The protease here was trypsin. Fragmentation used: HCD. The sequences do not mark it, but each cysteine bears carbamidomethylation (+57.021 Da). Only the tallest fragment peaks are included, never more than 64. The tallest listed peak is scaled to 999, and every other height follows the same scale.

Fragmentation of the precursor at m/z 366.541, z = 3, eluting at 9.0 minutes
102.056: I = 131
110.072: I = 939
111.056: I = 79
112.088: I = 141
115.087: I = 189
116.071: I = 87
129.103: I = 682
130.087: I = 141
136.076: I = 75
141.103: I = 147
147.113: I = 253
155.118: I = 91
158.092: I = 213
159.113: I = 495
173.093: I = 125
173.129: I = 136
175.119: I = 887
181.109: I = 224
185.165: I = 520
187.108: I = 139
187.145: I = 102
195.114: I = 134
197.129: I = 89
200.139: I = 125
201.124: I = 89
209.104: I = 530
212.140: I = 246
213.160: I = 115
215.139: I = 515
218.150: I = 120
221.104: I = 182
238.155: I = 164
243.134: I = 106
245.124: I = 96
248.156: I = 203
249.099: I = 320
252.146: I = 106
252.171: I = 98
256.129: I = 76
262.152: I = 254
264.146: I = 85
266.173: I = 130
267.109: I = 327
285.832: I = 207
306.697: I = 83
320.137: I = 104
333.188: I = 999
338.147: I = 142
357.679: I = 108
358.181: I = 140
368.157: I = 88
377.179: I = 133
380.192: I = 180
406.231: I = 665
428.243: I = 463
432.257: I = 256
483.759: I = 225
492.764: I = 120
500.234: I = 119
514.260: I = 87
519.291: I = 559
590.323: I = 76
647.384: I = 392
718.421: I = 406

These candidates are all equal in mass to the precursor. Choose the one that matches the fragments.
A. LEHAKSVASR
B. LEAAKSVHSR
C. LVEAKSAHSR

Answer: A, LEHAKSVASR. b and y ions with a match: 11 for A, 5 for B and 4 for C.

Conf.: 99%
Peak labels: 175.119 y_1; 262.152 y_2; 333.188 y_3; 432.257 y_4; 519.291 y_5; 647.384 y_6; 718.421 y_7; 428.243 y_8++; 285.832 y_8+++; 492.764 y_9++; 243.134 b_2; 380.192 b_3; 158.092 y_1-NH3; 245.124 y_2-NH3; 483.759 y_9-H2O++; 215.139 a_2; 159.113 int(SV-CO); 181.109 int(HA-CO); 187.108 int(SV); 200.139 int(AK); 209.104 int(HA); 249.099 int(EH-H2O); 267.109 int(EH); 320.137 int(EHA-H2O); 338.147 int(EHA); 102.056 Imm-E; 110.072 Imm-H; 112.088 Imm-R-NH3